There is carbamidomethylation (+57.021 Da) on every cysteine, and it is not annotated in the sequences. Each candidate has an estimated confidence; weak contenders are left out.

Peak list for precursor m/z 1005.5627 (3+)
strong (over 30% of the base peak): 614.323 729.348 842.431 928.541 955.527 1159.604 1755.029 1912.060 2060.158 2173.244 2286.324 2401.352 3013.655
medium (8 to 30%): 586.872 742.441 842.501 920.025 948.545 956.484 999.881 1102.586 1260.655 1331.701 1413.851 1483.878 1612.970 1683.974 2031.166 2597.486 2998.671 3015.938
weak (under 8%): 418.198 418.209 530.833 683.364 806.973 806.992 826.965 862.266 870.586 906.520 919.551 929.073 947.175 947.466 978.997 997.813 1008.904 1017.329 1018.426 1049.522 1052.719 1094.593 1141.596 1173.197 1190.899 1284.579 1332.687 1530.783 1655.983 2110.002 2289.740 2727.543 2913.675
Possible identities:
  HILRPGTALVLLEAQAATGFIIDPVENR | fairly high
Molecular formula: C136H224N38O39 | Precursor mass error: -1.7 ppm | Source protein: Epiplakin (EPPK1, P58107) | Location: 1594-1621 | Species: Homo sapiens | Observed mass: 3013.666 Da | Stretches of unproven order: H1-E13, P24-V25, E26-R28
What each peak is:
ion	m/z
y3	418.209
y5	614.323
y6	729.348
b15++	806.973
y7	842.431
b16++	842.501
b18-H2O++	919.551
b18-NH3++	920.025
b18++	928.541
b19-NH3++	948.545
y8	955.527
prec-NH3+++	999.881
y9	1102.586
y10-H2O	1141.596
y10	1159.604
y11	1260.655
y12	1331.701
b13	1413.851
y14	1530.783
b15	1612.970
a16	1655.983
b16	1683.974
b17	1755.029
b20	2060.158
b21	2173.244
b22	2286.324
b23	2401.352
b25	2597.486

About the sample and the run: The sample is from Homo sapiens. Sample details: strain: FreeStyle 293-F; material: cells; treatment: vehicle (DMSO); time: 10 min. For digestion, trypsin was used.